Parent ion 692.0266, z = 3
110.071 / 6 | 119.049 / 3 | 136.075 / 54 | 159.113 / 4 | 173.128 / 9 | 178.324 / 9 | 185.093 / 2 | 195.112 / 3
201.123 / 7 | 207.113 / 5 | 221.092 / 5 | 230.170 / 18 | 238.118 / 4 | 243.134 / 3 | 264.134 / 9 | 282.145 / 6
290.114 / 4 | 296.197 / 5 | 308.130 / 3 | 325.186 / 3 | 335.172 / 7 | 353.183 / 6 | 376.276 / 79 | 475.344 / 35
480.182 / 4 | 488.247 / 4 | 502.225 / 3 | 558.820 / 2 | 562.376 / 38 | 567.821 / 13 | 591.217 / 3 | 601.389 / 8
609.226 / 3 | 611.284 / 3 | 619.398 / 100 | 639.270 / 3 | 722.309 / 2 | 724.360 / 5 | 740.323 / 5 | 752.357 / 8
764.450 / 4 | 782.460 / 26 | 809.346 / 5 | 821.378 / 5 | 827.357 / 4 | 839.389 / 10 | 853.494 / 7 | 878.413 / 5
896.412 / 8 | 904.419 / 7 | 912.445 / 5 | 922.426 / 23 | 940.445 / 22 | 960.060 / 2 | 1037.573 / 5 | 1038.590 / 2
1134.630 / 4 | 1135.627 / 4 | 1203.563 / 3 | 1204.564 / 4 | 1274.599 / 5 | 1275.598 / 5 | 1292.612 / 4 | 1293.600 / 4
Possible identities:
1) LSLEGDHSTPPSAYGSVK(+229.16), very strong, 99%
Mods: a TMT 6/10/11-plex tag on K18
Elemental formula: C88[13C]4H145N22[15N]O31
Matched intensity: 83%
Bonds covered: 11 of 17
Neutral mass: 2073.058 Da
Stretches of unproven order: L1-S2, L3-H7, P11-S12
Fragment matches:
110.071 / 6 <immonium H> | 119.049 / 3 <?> | 136.075 / 54 <immonium Y> | 159.113 / 4 <?> | 173.128 / 9 <a2> | 178.324 / 9 <?> | 185.093 / 2 <internal PS> | 195.112 / 3 <internal PP>
201.123 / 7 <b2> | 207.113 / 5 <?> | 221.092 / 5 <internal YG> | 230.170 / 18 <intact tag> | 238.118 / 4 <?> | 243.134 / 3 <internal LE> | 264.134 / 9 <internal PPS-H2O> | 282.145 / 6 <internal PPS>
290.114 / 4 <?> | 296.197 / 5 <b3-H2O> | 308.130 / 3 <?> | 325.186 / 3 <?> | 335.172 / 7 <?> | 353.183 / 6 <internal PPSA> | 376.276 / 79 <y1> | 475.344 / 35 <y2>
480.182 / 4 <?> | 488.247 / 4 <?> | 502.225 / 3 <?> | 558.820 / 2 <y9-H2O++> | 562.376 / 38 <y3> | 567.821 / 13 <y9++> | 591.217 / 3 <?> | 601.389 / 8 <y4-H2O>
609.226 / 3 <?> | 611.284 / 3 <?> | 619.398 / 100 <y4> | 639.270 / 3 <?> | 722.309 / 2 <?> | 724.360 / 5 <a7> | 740.323 / 5 <?> | 752.357 / 8 <b7>
764.450 / 4 <y5-H2O> | 782.460 / 26 <y5> | 809.346 / 5 <?> | 821.378 / 5 <b8-H2O> | 827.357 / 4 <?> | 839.389 / 10 <b8> | 853.494 / 7 <y6> | 878.413 / 5 <?>
896.412 / 8 <?> | 904.419 / 7 <?> | 912.445 / 5 <a9> | 922.426 / 23 <b9-H2O> | 940.445 / 22 <b9> | 960.060 / 2 <?> | 1037.573 / 5 <y8> | 1038.590 / 2 <?>
1134.630 / 4 <y9> | 1135.627 / 4 <y9 isotope> | 1203.563 / 3 <b12-H2O> | 1204.564 / 4 <b12-H2O isotope> | 1274.599 / 5 <b13-H2O> | 1275.598 / 5 <b13-H2O isotope> | 1292.612 / 4 <b13> | 1293.600 / 4 <?>

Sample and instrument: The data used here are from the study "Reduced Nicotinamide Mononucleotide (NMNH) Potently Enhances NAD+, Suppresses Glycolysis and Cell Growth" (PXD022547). Sampled organism(s): Homo sapiens. For digestion, trypsin was used. Acquisition details: instrument Orbitrap Fusion Lumos, fragmentation HCD.